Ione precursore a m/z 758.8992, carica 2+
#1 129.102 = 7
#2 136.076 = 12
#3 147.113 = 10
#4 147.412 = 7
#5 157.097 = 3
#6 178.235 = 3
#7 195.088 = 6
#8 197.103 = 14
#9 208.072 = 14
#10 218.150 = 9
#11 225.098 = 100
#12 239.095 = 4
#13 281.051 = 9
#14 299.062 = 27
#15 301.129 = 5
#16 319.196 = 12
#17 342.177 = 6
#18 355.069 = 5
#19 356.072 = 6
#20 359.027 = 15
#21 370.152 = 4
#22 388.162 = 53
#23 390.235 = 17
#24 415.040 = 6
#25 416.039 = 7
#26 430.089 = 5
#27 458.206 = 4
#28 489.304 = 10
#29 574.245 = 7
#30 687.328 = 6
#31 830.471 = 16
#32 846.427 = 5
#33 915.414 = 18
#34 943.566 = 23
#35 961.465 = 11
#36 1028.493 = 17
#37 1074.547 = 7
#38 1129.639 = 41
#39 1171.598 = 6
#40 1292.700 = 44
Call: SHYWLNNIVATAK
Conf.: near certain
Theoretical neutral mass: 1515.7834 Da; Intensity explained: 75%; Backbone bonds with an ion: 10 of 12; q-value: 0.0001; Species: Trichoplusia ni; Neutral mass: 1515.784 Da; Order not shown by the fragments: S1-H2
Interpreted peaks:
mz,ion
147.113,y1
218.150,y2
319.196,y3
390.235,y4
489.304,y5
830.471,y8
943.566,y9
1129.639,y10
1292.700,y11
225.098,b2
388.162,b3
574.245,b4
687.328,b5
915.414,b7
458.206,b7++
1028.493,b8
129.102,y1-H2O
370.152,b3-H2O
197.103,a2
301.129,internal-HY
342.177,internal-LNN
136.076,imm(Y)

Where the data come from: Species listed for the study: Spodoptera frugiperda and Trichoplusia ni. Sample details: strain: High Five; material: cells; extract: tryptic peptides, high pH reversed-phase prefractionated; method: MaxQuant Andromeda peak list, HCD FTMS. Protein cleavage by trypsin. Fragment m/z values are singly charged equivalents where a charge could be assigned, and as recorded otherwise.